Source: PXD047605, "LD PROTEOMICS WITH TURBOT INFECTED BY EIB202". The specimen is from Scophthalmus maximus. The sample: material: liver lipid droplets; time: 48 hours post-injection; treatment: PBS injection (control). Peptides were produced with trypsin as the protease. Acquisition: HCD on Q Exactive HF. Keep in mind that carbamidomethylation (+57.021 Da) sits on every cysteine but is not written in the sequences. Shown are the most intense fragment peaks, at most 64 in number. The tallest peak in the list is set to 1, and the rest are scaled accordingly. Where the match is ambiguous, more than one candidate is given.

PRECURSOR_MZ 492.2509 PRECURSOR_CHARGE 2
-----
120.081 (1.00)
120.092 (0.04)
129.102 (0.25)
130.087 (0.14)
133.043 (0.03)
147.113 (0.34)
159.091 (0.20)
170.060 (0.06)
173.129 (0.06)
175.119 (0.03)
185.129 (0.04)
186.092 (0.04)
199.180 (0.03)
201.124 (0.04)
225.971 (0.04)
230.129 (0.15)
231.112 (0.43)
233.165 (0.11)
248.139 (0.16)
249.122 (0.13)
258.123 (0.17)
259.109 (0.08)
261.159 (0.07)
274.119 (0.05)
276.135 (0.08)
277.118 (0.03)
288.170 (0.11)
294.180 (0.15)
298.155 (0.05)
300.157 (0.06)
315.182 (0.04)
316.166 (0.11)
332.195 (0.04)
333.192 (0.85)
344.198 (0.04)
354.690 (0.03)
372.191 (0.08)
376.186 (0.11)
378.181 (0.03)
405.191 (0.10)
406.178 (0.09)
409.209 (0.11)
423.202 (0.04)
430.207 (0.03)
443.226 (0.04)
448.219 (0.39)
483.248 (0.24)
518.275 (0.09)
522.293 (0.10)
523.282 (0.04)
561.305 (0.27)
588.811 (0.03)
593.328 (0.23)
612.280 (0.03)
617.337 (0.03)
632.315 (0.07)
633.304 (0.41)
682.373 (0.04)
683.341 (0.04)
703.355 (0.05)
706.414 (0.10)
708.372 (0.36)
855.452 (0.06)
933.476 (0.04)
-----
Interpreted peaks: y(1) +K (147.113), y(2) +W (333.192), y(3) +D (448.219), y(4) +I (561.305), y(5) +F (708.372), y(5)++ (354.690), b(2) +QF (276.135), b(3) +F (423.202), y(1)-H2O (129.102), y(1)-NH3 (130.087), y(2)-H2O (315.182), y(2)-NH3 (316.166), y(3)-H2O (430.207), b(2)-H2O (258.123), b(2)-NH3 (259.109), b(3)-H2O (405.191), b(3)-NH3 (406.178), b(4)-H2O (518.275), b(5)-H2O (633.304), a(2) (248.139), p-H2O++ (483.248), int. FI-CO (233.165), int. FI (261.159), int. FID (376.186), imm F (120.081), imm W (159.091)
Top candidate: QFFIDWK
Match confidence: firm
Calculated mass: 982.4913 Da
Backbone bonds with an ion: 5 of 6
Order not shown by the fragments: Q1-F2